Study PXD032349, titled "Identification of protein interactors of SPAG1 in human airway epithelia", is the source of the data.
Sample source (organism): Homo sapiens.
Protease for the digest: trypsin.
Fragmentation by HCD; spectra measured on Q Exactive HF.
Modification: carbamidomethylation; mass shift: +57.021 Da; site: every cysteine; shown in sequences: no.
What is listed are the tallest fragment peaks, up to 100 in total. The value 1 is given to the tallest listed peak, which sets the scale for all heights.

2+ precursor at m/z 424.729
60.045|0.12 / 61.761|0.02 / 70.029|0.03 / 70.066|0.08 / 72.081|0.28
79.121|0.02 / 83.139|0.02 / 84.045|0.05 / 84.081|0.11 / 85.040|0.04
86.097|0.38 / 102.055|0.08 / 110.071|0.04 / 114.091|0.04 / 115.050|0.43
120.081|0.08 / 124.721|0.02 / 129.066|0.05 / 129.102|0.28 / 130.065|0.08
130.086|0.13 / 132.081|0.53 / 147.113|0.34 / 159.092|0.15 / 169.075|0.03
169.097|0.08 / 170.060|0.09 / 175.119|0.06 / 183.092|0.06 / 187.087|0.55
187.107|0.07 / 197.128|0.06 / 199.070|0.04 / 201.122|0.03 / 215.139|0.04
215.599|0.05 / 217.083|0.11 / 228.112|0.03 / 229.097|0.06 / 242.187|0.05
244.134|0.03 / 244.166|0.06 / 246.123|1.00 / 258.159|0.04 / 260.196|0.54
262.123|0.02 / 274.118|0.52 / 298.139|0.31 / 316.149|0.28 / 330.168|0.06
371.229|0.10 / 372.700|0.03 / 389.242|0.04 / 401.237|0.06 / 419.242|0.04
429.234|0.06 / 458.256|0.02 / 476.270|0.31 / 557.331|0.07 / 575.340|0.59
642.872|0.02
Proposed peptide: SWVSEIK
Chance of being right: 98%
Competing matches: none found
Formula: C39H61N9O12
Protein match: Sperm-associated antigen 1 (SPAG1, Q07617)
Taxon: Homo sapiens
Neutral mass: 847.443 Da
Order not fixed by the main ion series: S1-W2
What each peak is:
- y1, 147.11
- y2, 260.20
- y3, 389.24
- y4, 476.27
- y5, 575.34
- b2, 274.12
- y1-H2O, 129.10
- y1-NH3, 130.09
- y2-H2O, 242.19
- y3-H2O, 371.23
- y4-H2O, 458.26
- y5-H2O, 557.33
- y6-NH3²⁺, 372.70
- a1, 60.05
- a2, 246.12
- internal-VS-H2O, 169.10
- internal-VS, 187.11
- internal-SE-H2O, 199.07
- internal-SE, 217.08
- internal-VSE-H2O, 298.14
- internal-VSE, 316.15
- internal-SEI, 330.17
- internal-VSEI, 429.23
- imm V, 72.08
- imm E-H2O, 84.05
- imm K-NH3, 84.08
- imm L/I, 86.10
- imm E, 102.06
- imm W, 159.09